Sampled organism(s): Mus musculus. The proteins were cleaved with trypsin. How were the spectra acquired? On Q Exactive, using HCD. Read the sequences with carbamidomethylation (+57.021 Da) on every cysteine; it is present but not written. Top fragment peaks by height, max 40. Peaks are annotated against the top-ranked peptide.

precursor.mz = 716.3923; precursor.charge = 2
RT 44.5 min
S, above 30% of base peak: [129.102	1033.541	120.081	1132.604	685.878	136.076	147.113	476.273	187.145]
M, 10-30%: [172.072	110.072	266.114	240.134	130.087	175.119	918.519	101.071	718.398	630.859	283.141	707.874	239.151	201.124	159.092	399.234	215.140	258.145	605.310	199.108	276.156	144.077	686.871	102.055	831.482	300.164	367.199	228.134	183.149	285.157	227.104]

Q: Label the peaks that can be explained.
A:
- y1-H2O, 129.102
- y9, 1033.541
- y10, 1132.604
- y1, 147.113
- y4, 476.273
- b1, 172.072
- y1-NH3, 130.087
- y8, 918.519
- immonium Q, 101.071
- y6, 718.398
- y11^2, 630.859
- b2-NH3, 283.141
- parent-NH3^2, 707.874
- int. SL, 201.124
- b3, 399.234
- y2-H2O, 258.145
- y5, 605.310
- y2, 276.156
- a1, 144.077
- immonium E, 102.055
- y7, 831.482
- b2, 300.164

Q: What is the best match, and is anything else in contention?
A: [Carbamyl]-QKVDSLLESLEK (strong)

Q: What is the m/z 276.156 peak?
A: The signal at m/z 276.156 corresponds to y2, namely the last 2 residues (EK), charge 1+.

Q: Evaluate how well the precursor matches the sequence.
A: The m/z should be 716.3881 in theory, so the error is +5.8 ppm.

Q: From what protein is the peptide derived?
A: Heterogeneous nuclear ribonucleoproteins C1/C2 (Hnrnpc, Q9Z204), residues 206 to 217.

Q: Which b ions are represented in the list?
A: b1, b2 and b3.